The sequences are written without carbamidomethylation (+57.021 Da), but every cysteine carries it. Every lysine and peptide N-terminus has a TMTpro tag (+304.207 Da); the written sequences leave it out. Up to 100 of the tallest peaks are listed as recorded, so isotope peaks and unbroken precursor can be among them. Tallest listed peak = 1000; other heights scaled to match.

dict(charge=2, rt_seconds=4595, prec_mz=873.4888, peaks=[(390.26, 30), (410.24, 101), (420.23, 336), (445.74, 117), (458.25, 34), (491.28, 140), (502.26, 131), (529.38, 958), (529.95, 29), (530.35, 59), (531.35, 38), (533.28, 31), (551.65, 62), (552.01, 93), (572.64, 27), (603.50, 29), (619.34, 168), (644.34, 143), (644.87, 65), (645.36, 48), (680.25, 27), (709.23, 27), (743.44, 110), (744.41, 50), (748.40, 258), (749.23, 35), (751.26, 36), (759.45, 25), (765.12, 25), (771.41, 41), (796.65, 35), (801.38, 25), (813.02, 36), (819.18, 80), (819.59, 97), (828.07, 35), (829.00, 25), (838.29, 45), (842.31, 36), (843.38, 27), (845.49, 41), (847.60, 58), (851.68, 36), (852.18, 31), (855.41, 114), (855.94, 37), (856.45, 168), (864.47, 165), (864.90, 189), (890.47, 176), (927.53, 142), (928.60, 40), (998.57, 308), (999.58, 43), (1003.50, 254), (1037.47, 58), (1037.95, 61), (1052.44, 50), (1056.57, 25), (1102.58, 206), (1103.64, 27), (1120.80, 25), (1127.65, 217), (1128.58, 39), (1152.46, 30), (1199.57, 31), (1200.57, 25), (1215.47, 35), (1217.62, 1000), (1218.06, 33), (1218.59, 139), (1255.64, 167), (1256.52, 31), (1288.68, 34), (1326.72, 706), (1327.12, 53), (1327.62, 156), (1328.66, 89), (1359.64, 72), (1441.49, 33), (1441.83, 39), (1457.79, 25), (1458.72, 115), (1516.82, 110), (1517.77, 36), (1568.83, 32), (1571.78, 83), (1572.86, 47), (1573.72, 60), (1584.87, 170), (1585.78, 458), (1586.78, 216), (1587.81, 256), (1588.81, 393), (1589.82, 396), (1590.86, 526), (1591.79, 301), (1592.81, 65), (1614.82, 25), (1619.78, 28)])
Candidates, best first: {"DAQEAALVDAAVLR": "99%"}
Molecular formula: C69[13C]7H129N19[15N]2O25
Calculated mass: 1744.9644 Da
Explained intensity: 53%
Bonds covered: 13 of 13
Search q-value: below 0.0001
Measured neutral mass: 1744.963 Da
Order not shown by the fragments: none
Labelled peaks:
b(1) 420.23
y(4) 458.25
b(2) 491.28
y(5) 529.38
b(3) 619.34
y(6) 644.34
y(7) 743.44
y(7) isotope 744.41
b(4) 748.40
b(4) isotope 749.23
b(5)-18 801.38
b(5) 819.59
y(8) 856.45
precursor-18^2+ 864.47
b(6) 890.47
y(9) 927.53
y(9) isotope 928.60
y(10) 998.57
y(10) isotope 999.58
b(7) 1003.50
b(8) 1102.58
b(8) isotope 1103.64
y(11) 1127.65
y(11) isotope 1128.58
b(9)-18 1199.57
b(9) 1217.62
y(12) 1255.64
y(12) isotope 1256.52
b(10) 1288.68
y(13) 1326.72
b(11) 1359.64
b(12) 1458.72
b(13) 1571.78
b(13) isotope 1572.86

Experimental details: organism=Streptomyces formicae. Experimental condition: material: whole-cell biomass; medium: SFM agar; time: 5 days growth. Peptides were generated by digestion with trypsin. Setup: Orbitrap Eclipse, CID. The fragment scans are low resolution (about ±0.5 m/z).